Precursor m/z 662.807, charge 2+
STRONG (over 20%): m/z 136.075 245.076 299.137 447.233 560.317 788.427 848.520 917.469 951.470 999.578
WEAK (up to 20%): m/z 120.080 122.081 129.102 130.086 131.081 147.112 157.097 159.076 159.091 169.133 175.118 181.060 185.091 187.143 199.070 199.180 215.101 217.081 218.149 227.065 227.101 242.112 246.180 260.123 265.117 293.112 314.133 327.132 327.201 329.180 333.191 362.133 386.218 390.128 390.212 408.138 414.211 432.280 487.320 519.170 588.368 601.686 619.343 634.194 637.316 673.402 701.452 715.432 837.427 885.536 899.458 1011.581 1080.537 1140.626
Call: EDYEDIIGGWK, 0.99
Formula: C60H85N13O21
Share of listed intensity explained: 54%
Backbone bonds with an ion: 9 of 10
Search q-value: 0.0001
Measured neutral mass: 1323.599 Da
Annotation:
- y1, 147.11
- y2, 333.19
- y3, 390.21
- y4, 447.23
- y5, 560.32
- y6, 673.40
- y7, 788.43
- y8, 917.47
- y9, 1080.54
- b2, 245.08
- b3, 408.14
- y1-H2O, 129.10
- y1-NH3, 130.09
- y8-H2O, 899.46
- b2-H2O, 227.07
- b3-H2O, 390.13
- b4-H2O, 519.17
- b5-H2O, 634.19
- a2, 217.08
- int(YE-CO), 265.12
- int(YE), 293.11
- int(IGGW), 414.21
- immonium Y, 136.08
- immonium W, 159.09

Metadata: Species: Arabidopsis thaliana. The sample: strain: Col-0; extract: anti-YFP co-immunoprecipitate. Enzyme used for proteolysis: trypsin. Recorded on Q Exactive. Fragment m/z values are singly charged equivalents where a charge could be assigned, and as recorded otherwise.